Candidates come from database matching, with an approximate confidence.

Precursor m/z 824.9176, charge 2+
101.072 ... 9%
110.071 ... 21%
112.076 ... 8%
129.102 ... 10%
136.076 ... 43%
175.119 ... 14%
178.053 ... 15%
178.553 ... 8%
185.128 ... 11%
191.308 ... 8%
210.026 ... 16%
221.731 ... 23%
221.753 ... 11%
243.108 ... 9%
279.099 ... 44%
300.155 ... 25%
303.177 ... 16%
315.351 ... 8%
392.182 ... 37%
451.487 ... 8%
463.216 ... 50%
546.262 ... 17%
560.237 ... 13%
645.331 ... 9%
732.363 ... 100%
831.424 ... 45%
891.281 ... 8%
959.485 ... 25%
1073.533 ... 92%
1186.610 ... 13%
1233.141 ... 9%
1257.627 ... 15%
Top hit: YDIALNQVSVNEQR (near certain)
Modified residues: none
Formula: C70H113N21O25
Calculated monoisotopic mass: 1647.8216 Da
Precursor mass error: -0.6 ppm
Observed mass: 1647.821 Da
Peak annotations: 175.119 (y1), 303.177 (y2), 546.262 (y4), 645.331 (y5), 732.363 (y6), 831.424 (y7), 959.485 (y8), 1073.533 (y9), 1186.610 (y10), 279.099 (b2), 392.182 (b3), 463.216 (b4), 185.128 (int IA), 243.108 (int NQ), 300.155 (int DIA), 101.072 (imm. Q), 136.076 (imm. Y)

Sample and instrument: Proteins were proteolysed with trypsin. Which instrument? Orbitrap Fusion. Where isotope peaks gave a fragment's charge, it was converted to its singly charged m/z.